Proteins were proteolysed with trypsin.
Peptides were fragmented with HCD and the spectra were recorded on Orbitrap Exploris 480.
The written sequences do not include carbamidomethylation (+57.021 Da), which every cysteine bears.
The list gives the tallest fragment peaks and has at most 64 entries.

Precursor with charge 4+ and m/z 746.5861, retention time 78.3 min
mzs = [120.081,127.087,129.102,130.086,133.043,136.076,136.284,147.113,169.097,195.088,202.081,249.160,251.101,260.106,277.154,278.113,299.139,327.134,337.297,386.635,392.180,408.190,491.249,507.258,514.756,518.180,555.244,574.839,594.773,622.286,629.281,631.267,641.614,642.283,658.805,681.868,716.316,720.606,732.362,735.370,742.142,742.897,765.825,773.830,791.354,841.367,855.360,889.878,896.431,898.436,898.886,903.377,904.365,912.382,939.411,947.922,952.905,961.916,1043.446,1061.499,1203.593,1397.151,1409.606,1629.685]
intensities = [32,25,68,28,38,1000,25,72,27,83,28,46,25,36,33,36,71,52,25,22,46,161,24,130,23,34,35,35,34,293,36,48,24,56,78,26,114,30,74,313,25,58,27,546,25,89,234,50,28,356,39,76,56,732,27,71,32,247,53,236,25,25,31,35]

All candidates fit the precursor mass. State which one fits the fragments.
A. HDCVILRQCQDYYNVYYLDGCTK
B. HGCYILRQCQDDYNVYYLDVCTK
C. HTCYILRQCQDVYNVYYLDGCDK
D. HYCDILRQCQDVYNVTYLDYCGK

The peptide is HGCYILRQCQDDYNVYYLDVCTK (B).

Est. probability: 99%
Peak assignments: y(1)-H2O = 129.102, y(1)-NH3 = 130.086, Imm-C(cam) = 133.043, Imm-Y = 136.076, y(1) = 147.113, b(2) = 195.088, internal YI-CO = 249.160, internal VC = 260.106, internal YI = 277.154, internal YN = 278.113, internal YY-CO = 299.139, internal YY = 327.134, internal YLD = 392.180, y(3) = 408.190, internal YLDV = 491.249, y(4) = 507.258, b(8)^2 = 514.756, b(4) = 518.180, internal YYLD = 555.244, b(9)^2 = 594.773, y(5) = 622.286, b(5) = 631.267, b(15)^3 = 641.614, b(10)^2 = 658.805, b(11)^2 = 716.316, y(6) = 735.370, b(12)^2 = 773.830, b(13)^2 = 855.360, y(14)-NH3^2 = 889.878, y(7) = 898.436, b(14)-H2O^2 = 903.377, b(14)^2 = 912.382, b(15)-H2O^2 = 952.905, b(15)^2 = 961.916, b(16)^2 = 1043.446, y(8) = 1061.499